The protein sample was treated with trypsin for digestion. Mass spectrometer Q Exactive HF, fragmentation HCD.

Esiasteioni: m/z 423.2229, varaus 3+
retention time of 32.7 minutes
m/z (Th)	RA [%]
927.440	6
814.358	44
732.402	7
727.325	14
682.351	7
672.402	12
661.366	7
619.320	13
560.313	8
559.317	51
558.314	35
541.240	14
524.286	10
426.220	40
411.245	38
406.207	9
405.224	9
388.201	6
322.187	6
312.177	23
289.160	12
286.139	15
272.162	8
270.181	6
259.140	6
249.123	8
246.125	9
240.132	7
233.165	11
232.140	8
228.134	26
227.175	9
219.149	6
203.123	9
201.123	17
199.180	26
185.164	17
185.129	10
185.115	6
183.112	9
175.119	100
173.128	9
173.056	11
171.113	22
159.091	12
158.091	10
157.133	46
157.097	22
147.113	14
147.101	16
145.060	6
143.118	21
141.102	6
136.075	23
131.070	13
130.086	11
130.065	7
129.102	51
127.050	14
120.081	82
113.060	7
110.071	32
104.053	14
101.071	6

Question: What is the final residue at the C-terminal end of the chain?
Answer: Arginine, i.e. R.

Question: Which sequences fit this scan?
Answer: LGVAISWDHGGR
Probability correct: 99%

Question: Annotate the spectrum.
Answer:
| m/z | ion |
|---|---|
| 110.071 | imm(H) |
| 143.118 | a2 |
| 158.091 | y1-NH3 |
| 159.091 | imm(W) |
| 171.113 | b2 |
| 175.119 | y1 |
| 228.134 | internal GVA |
| 232.140 | y2 |
| 270.181 | b3 |
| 272.162 | internal AIS |
| 289.160 | y3 |
| 426.220 | y4 |
| 727.325 | y6 |
| 814.358 | y7 |
| 927.440 | y8 |

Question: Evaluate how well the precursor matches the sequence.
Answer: Referenced to the computed m/z of 423.2229, the error is 0.0 ppm.

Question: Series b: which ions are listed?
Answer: b2 and b3.